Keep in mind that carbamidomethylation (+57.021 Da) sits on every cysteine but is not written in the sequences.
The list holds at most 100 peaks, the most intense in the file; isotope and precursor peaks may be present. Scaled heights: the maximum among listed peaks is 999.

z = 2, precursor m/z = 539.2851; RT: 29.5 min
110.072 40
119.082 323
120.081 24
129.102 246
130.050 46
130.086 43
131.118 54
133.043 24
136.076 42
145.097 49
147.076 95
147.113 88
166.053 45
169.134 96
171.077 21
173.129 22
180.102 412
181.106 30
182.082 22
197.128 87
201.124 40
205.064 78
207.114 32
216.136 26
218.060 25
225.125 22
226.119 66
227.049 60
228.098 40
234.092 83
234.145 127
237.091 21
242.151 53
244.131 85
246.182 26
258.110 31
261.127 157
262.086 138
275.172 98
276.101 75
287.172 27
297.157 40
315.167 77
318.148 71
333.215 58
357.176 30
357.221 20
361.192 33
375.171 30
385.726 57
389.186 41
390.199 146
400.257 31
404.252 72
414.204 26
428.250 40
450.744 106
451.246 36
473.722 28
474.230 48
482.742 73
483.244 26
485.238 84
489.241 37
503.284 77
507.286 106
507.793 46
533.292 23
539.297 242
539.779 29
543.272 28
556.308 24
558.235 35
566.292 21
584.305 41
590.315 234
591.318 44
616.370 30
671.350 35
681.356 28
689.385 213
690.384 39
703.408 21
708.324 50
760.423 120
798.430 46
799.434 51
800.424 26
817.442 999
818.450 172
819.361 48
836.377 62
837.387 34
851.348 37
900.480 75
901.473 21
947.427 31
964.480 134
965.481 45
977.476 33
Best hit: IM(+15.99)GAVGEAVSK, very strong, 99%
Matched intensity: 51%; Bonds covered: 10 of 10; Taxon: Danio rerio; Measured neutral mass: 1076.556 Da; Specificity: one end was not made by the enzyme; Residues whose order the peaks leave open: none
Annotated peaks: y9 (817.442); y1-H2O (129.102); y6 (590.315); y7 (689.385); y9 M+1 (818.450); b2 (261.127); y10 (964.480); y2 (234.145); y8 (760.423); y10-CH4SO++ (450.744); prec-CH4SO++ (507.286); y1 (147.113); b2-CH4SO (197.128); M(+15.99)GA internal (276.101); y10-CH4SO (900.480); y10++ (482.742); y4 (404.252); b3 (318.148); y3 (333.215); y9-H2O (799.434); y10-NH3++ (474.230); prec-CH4SO++ M+1 (507.793); y10 M+1 (965.481); y6 M+1 (591.318); y1-NH3 (130.086); b4 (389.186); y7 M+1 (690.384); y10-CH4SO++ M+1 (451.246); a4 (361.192); GEA internal (258.110); AVGE internal (357.176); M(+15.99)GAV internal (375.171); b8-CH4SO (681.356); y10++ M+1 (483.244); y2-H2O (216.136); y9-NH3 (800.424); y5 (533.292)

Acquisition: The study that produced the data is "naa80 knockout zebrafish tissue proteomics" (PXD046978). Biological source: Danio rerio. The sample: material: gut; genotype: wild type. Cleavage enzyme: trypsin. MS/MS on Orbitrap Exploris 480, fragmentation by HCD.